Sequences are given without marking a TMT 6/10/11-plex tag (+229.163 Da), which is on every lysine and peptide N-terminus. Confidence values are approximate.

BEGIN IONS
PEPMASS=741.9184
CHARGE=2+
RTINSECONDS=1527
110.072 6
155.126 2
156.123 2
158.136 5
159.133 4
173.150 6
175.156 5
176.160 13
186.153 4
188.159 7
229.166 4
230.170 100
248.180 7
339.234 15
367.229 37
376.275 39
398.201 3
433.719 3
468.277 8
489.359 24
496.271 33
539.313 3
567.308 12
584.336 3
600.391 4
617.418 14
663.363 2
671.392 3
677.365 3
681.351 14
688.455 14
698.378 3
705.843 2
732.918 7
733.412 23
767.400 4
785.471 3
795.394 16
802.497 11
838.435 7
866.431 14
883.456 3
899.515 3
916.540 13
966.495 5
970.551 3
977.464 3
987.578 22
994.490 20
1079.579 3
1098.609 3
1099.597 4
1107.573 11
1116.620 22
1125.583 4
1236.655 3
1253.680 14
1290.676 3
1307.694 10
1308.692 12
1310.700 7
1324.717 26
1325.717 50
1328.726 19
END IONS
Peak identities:
  110.072 immonium H
  230.170 intact tag
  339.234 a1
  367.229 b1
  376.275 y1
  398.201 b5^2+
  433.719 b6^2+
  468.277 a2
  489.359 y2
  496.271 b2
  539.313 a3
  567.308 b3
  600.391 y3-NH3
  617.418 y3
  681.351 b4
  688.455 y4
  732.918 precursor-H2O^2+
  733.412 precursor-NH3^2+
  767.400 a5
  785.471 y5-NH3
  795.394 b5
  802.497 y5
  838.435 a6
  866.431 b6
  899.515 y6-NH3
  916.540 y6
  966.495 a7
  970.551 y7-NH3
  977.464 b7-NH3
  987.578 y7
  994.490 b7
  1079.579 a8
  1098.609 y8-H2O
  1099.597 y8-NH3
  1107.573 b8
  1116.620 y8
Best hit: HEANNAQLK 99%
PTMs: only the fixed ones
Monoisotopic mass: 1481.8356 Da
Precursor error: -9.0 ppm
Matched intensity: 70%
Backbone bonds with an ion: 8 of 8
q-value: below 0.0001
Species: Equus caballus

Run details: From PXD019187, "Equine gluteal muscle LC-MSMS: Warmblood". The sample material stems from Equus caballus. The sample: strain: Warmblood; material: gluteus medius muscle; mixed groups: myofibrillar myopathy and control horses in one TMT10 set; extract: RIPA buffer protein extract, tryptic peptides. Peptides were produced with trypsin as the protease. Mass spectrometer used: Q Exactive HF.